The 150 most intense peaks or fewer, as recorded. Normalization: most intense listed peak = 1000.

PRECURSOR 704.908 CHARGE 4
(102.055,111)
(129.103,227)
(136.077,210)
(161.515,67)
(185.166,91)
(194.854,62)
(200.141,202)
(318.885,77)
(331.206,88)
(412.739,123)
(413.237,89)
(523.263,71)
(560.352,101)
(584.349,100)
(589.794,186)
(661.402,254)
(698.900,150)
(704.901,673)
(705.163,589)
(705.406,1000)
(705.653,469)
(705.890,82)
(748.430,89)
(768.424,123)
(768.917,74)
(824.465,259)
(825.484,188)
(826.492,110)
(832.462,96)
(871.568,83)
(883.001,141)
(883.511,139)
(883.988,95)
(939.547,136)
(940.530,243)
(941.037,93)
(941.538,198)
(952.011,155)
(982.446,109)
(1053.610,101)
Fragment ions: y5 560.352 | y6 661.402 | y6++ 331.206 | y7 824.465 | y7++ 412.739 | y14++ 768.424 | y15++ 832.462 | y16++ 883.001 | y17++ 939.547 | b7 825.484 | b12++ 698.900 | b13++ 748.430 | b16+++ 584.349 | b17++ 940.530 | p++++ 704.901 | E immonium 102.055 | Y immonium 136.077 | y7++ isotope 413.237 | b7 isotope 826.492 | y16++ isotope 883.511 | b17++ isotope 941.037 | b17++ 2nd isotope 941.538
Likeliest peptide: RALEIIENITKDVVVGEIYTGKVTR
Match probability: 99%
Elemental formula: C125H214N34O39; Calculated mass: 2815.5807 Da; Intensity explained: 50%; Source protein: Polyribonucleotide nucleotidyltransferase (pnp, A0A1M6B5I4); Precursor neutral mass: 2815.603 Da; Order not fixed by the main ion series: R1-E7, V14-G16, G21-R25

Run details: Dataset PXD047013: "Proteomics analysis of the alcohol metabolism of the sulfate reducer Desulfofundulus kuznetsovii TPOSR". Material from Desulfofundulus sp. TPOSR was analysed. The sample: strain: TPOSR (DSM 110707); genome: GCF_011393055.1; material: cells; treatment: lactate (20 mM) as electron donor; time: mid-exponential phase. Proteins were digested with trypsin. Run on Orbitrap Exploris 480, fragmented with HCD.